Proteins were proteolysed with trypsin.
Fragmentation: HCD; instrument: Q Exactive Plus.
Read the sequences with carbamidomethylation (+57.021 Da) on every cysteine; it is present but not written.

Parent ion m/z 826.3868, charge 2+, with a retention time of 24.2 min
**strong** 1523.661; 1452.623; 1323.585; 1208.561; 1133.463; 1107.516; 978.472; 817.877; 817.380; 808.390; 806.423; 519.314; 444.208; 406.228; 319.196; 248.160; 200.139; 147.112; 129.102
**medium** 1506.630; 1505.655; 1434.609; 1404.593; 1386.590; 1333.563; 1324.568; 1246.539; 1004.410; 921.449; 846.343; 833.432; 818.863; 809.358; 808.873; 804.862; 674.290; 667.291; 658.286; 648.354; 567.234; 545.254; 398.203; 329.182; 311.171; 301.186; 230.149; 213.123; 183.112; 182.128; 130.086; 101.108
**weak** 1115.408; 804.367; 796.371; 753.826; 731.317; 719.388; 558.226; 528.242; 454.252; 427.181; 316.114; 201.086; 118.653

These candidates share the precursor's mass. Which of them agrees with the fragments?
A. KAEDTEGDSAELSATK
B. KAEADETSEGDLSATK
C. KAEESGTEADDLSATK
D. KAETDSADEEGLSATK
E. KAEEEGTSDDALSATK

Answer: A (KAEDTEGDSAELSATK). b and y ions matched to peaks: 30 for A, 17 for B, 19 for C, 19 for D and 17 for E.

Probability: 99%
Peak assignments:
101.108,a1
129.102,y1-H2O
130.086,y1-NH3
147.112,y1
182.128,b2-H2O
183.112,b2-NH3
200.139,b2
201.086,internal AE
230.149,y2-H2O
248.160,y2
301.186,a3
311.171,b3-H2O
316.114,internal AED
319.196,y3
329.182,b3
406.228,y4
427.181,b4-NH3
444.208,b4
519.314,y5
545.254,b5
558.226,b11-H2O²⁺
567.234,b11²⁺
648.354,y6
658.286,b13-H2O²⁺
667.291,b13²⁺
674.290,b6
719.388,y7
731.317,b7
753.826,y15-NH3²⁺
806.423,y8
817.380,parent-H2O²⁺
817.877,parent-NH3²⁺
846.343,b8
921.449,y9
978.472,y10
1004.410,b10
1107.516,y11
1133.463,b11
1208.561,y12
1246.539,b12
1323.585,y13
1333.563,b13
1386.590,b14-H2O
1404.593,b14
1434.609,y14-H2O
1452.623,y14
1505.655,b15
1506.630,y15-NH3
1523.661,y15